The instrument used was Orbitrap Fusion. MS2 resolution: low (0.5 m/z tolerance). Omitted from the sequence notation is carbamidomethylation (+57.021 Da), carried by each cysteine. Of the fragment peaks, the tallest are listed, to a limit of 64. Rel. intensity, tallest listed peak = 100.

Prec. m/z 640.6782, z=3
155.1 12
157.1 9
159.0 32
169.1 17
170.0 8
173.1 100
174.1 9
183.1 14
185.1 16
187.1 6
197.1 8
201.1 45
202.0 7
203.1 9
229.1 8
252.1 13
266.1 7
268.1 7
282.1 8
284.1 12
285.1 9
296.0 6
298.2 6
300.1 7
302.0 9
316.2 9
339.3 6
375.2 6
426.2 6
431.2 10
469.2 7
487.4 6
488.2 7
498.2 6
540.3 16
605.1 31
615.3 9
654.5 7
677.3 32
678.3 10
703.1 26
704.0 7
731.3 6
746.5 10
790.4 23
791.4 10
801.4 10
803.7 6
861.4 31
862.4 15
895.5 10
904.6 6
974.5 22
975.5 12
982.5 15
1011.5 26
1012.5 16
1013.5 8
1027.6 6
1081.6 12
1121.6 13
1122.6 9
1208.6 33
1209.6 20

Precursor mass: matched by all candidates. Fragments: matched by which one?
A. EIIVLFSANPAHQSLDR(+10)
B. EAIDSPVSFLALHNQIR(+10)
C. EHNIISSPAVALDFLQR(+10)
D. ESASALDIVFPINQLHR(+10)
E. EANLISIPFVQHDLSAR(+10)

B; EAIDSPVSFLALHNQIR(+10). b and y ions matched in the spectrum: 4 for A, 20 for B, 5 for C, 7 for D and 6 for E.

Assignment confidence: very high, 99%
Identified fragments: 185.1 = y1, 298.2 = y2, 426.2 = y3, 540.3 = y4, 677.3 = y5, 339.3 = y5++, 790.4 = y6, 861.4 = y7, 974.5 = y8, 1121.6 = y9, 1208.6 = y10, 605.1 = y10++, 654.5 = y11++, 703.1 = y12++, 469.2 = y12+++, 746.5 = y13++, 201.1 = b2, 183.1 = b2-H2O, 296.0 = b3-H2O, 498.2 = b5-H2O, 173.1 = a2, 678.3 = y5 isotope, 791.4 = y6 isotope, 862.4 = y7 isotope, 975.5 = y8 isotope, 1122.6 = y9 isotope, 1209.6 = y10 isotope